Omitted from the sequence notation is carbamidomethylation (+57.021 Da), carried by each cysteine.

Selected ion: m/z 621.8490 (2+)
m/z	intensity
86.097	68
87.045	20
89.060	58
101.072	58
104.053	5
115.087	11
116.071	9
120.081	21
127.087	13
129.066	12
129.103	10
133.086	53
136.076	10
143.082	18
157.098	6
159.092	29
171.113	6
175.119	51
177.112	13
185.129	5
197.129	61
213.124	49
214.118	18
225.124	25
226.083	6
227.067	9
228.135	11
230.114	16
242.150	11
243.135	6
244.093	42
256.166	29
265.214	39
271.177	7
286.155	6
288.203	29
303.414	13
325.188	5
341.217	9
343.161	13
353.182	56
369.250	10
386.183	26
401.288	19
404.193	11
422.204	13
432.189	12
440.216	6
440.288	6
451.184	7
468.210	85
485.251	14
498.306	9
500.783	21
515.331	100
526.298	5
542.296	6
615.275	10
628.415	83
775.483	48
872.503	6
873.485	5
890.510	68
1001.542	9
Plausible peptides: {"(-17.03)-QIQDFINLLR": 0.99}
Modifications: cyclisation to pyroglutamate on the N-terminus
Theoretical neutral mass: 1241.6768 Da
Error: +5.3 ppm
Share of listed intensity explained: 61%
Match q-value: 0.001
Protein's organism: Candidatus Nitrospira
Measured neutral mass: 1241.683 Da
Order not fixed by the main ion series: Q1-I2
Peak assignments:
  86.097 immonium L/I
  101.072 immonium Q
  120.081 immonium F
  175.119 y1
  197.129 a2
  225.124 b2
  228.135 internal IN
  242.150 internal IQ
  244.093 internal QD
  271.177 y2-NH3
  288.203 y2
  325.188 a3
  341.217 internal INL
  353.182 b3
  401.288 y3
  440.216 a4
  451.184 b4-NH3
  468.210 b4
  498.306 y4-NH3
  500.783 y8-H2O²⁺
  515.331 y4
  615.275 b5
  628.415 y5
  775.483 y6
  872.503 y7-H2O
  873.485 y7-NH3
  890.510 y7
  1001.542 y8-NH3

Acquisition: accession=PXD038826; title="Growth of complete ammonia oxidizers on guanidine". The sample was sourced from Candidatus Nitrospira inopinata. Digestion was done with trypsin. Spectra were acquired by HCD fragmentation; the instrument was Q Exactive HF.